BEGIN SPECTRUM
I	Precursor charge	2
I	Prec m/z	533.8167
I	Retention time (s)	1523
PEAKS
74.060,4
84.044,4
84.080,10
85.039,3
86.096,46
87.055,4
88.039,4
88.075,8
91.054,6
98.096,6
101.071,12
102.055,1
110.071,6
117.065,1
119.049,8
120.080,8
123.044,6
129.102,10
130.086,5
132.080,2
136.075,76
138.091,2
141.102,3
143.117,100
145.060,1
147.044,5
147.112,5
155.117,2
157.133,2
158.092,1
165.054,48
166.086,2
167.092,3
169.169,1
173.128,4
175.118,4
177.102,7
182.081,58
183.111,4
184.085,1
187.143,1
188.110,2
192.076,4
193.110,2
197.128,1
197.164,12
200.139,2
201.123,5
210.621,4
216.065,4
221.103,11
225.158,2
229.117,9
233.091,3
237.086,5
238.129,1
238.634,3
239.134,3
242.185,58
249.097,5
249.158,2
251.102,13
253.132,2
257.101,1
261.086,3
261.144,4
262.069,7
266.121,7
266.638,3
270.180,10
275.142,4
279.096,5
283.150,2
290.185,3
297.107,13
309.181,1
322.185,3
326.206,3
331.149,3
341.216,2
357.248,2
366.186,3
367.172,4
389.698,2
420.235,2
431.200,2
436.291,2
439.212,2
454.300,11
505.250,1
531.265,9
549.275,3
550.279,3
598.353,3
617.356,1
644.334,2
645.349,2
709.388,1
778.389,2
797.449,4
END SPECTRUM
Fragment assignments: y1 = 147.112, y3 = 357.248, y4 = 454.300, y6 = 598.353, y8 = 797.449, b2 = 270.180, b3 = 341.216, y1-18 = 129.102, y1-17 = 130.086, y4-18 = 436.291, y7-17 = 709.388, a1 = 143.117, a2 = 242.185, Q-17 immonium = 84.044, K-17 immonium = 84.080, L/I immonium = 86.096, Q immonium = 101.071
Shortlist:
  [+57.0215]-LVAQGSPPLK (low, 60%)

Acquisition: Sample details: genotype: wild type. Protease: trypsin. Fragment ions were generated by HCD.